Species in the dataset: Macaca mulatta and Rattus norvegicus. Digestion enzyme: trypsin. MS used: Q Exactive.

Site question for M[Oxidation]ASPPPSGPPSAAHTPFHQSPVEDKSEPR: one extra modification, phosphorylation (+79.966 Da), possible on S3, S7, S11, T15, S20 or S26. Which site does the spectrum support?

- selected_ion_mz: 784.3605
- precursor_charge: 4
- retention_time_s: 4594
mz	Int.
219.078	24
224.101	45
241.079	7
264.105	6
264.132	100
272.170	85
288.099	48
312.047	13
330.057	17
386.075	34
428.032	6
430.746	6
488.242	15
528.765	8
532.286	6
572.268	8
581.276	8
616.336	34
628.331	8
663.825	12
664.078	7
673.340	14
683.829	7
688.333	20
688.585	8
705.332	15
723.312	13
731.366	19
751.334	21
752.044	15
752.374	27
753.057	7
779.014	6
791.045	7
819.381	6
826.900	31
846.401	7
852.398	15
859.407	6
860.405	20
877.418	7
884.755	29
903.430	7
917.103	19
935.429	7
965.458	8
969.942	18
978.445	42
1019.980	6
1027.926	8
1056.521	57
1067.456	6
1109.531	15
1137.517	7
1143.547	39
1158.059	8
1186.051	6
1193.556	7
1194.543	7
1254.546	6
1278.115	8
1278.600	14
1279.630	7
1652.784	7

It sits on S3: M[Oxidation]AS[Phospho]PPPSGPPSAAHTPFHQSPVEDKSEPR. Localization to S3 is in line with b3 at 386.075, y25^3 at 884.755 and y26^3 at 917.103; localization to S7 is not. The evidence from b3 at 386.075, y25^3 at 884.755 and y26^3 at 917.103 fits S3 and not S11. The ions b3 at 386.075, y25^3 at 884.755 and y26^3 at 917.103 fit S3 and not T15.

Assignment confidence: confident, 99%
Marked peaks: 219.078 (b2); 272.170 (y2); 288.099 (b3-H3PO4); 386.075 (b3); 488.242 (y4); 528.765 (y9^2); 616.336 (y5); 723.312 (b8-H3PO4); 731.366 (y6); 791.045 (y22^3); 826.900 (y14^2); 852.398 (y24^3); 860.405 (y7); 877.418 (y15^2); 884.755 (y25^3); 917.103 (y26^3); 1056.521 (y9); 1143.547 (y10); 1186.051 (y22^2); 1278.115 (y24^2); 1652.784 (y14)